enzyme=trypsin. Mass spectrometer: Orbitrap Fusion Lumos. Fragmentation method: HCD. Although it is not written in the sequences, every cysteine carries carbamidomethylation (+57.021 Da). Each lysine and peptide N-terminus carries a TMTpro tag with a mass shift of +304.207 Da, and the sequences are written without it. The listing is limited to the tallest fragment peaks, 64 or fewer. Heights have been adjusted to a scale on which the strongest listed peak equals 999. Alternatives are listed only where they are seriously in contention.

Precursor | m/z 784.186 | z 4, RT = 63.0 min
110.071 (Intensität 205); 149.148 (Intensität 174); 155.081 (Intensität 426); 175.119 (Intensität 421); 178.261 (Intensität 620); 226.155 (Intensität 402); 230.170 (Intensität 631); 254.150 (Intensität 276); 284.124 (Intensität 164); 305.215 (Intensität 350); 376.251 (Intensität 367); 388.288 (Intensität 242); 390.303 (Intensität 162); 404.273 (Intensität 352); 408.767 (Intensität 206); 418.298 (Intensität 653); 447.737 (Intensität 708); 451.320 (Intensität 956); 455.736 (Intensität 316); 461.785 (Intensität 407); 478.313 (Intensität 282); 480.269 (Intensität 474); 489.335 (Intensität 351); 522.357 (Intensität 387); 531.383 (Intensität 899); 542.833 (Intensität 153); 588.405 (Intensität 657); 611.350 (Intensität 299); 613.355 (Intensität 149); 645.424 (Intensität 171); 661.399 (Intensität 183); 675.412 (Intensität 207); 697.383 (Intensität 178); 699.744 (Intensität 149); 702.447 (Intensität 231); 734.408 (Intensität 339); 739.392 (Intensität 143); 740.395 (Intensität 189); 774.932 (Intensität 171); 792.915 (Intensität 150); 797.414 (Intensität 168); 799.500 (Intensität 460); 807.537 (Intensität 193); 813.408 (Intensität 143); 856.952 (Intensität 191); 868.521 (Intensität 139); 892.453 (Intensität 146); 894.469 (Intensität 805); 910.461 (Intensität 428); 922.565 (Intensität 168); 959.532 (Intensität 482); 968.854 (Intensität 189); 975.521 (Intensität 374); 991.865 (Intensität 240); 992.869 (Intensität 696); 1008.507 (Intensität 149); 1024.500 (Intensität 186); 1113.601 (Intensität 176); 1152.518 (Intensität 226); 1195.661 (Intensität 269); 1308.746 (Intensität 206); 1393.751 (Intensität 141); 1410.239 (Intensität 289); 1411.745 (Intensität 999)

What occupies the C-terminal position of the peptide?
Arginine, symbol R.

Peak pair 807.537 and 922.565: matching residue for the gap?
The match is aspartate (D): gap 115.028, residue mass 115.027.

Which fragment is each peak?
y1 +R 175.119
y4 +KTV 807.537
y4++ 404.273
y5 +D 922.565
y5++ 461.785
y8 +SAD 1195.661
y9 +L 1308.746
y12+++ +KQI 661.399
y13+++ +D 699.744
b1 +A 376.251
b2 +L 489.335
b3 +W 675.412
b8++ 792.915
b9++ +Q 856.952
cleaved tag 305.215

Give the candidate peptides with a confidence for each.
ALWCSDDKQILSADDKTVR (prob. 0.99)

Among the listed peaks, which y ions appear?
y1, y4, y5, y8, y9, y12 and y13.

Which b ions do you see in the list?
b1, b2, b3, b8 and b9.

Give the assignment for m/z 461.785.
The identity of the m/z 461.785 peak is y5++: the last 5 residues (DKTVR), charge 2+.

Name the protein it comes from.
Serine-threonine kinase receptor-associated protein (Strap, Q9Z1Z2), residues 149 to 167.